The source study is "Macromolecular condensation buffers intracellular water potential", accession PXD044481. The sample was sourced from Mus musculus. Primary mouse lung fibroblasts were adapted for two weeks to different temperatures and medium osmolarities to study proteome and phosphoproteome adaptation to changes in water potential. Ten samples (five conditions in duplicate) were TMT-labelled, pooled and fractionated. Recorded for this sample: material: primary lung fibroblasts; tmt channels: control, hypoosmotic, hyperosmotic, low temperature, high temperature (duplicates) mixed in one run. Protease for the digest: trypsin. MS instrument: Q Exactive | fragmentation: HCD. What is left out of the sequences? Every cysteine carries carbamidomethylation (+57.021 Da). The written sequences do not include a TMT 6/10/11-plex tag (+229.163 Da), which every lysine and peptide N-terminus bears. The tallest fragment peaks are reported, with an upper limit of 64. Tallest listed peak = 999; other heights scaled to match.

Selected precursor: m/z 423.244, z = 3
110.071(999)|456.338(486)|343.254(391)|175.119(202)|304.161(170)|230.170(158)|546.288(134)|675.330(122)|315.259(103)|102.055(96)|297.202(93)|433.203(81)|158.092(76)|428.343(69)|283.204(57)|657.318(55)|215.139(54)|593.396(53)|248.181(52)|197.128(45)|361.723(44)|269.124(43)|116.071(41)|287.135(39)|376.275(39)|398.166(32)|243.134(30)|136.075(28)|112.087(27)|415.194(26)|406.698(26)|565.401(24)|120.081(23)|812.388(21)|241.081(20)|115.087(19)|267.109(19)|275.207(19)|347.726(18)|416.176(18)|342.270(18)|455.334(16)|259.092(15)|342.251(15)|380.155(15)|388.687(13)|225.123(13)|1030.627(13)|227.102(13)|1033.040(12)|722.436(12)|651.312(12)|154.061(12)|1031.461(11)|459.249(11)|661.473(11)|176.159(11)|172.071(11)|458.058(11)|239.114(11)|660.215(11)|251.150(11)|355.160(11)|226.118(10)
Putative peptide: LLHELEER - 50%; alternatively LLHEIEER - 50%
Measured neutral mass: 1266.710 Da
Ion assignments, taking the likeliest candidate: 175.119 -> y1, 304.161 -> y2, 433.203 -> y3, 546.288 -> y4, 675.330 -> y5, 812.388 -> y6, 406.698 -> y6++, 343.254 -> b1, 456.338 -> b2, 593.396 -> b3, 297.202 -> b3++, 722.436 -> b4, 361.723 -> b4++, 158.092 -> y1-NH3, 287.135 -> y2-NH3, 415.194 -> y3-H2O, 416.176 -> y3-NH3, 657.318 -> y5-H2O, 315.259 -> a1, 428.343 -> a2, 565.401 -> a3, 215.139 -> int EL-CO, 225.123 -> int EL-H2O, 239.114 -> int HE-CO, 241.081 -> int EE-H2O, 243.134 -> int EL, 251.150 -> int LH, 259.092 -> int EE, 267.109 -> int HE, 102.055 -> Imm-E, 110.071 -> Imm-H, 112.087 -> Imm-R-NH3, 230.170 -> intact tag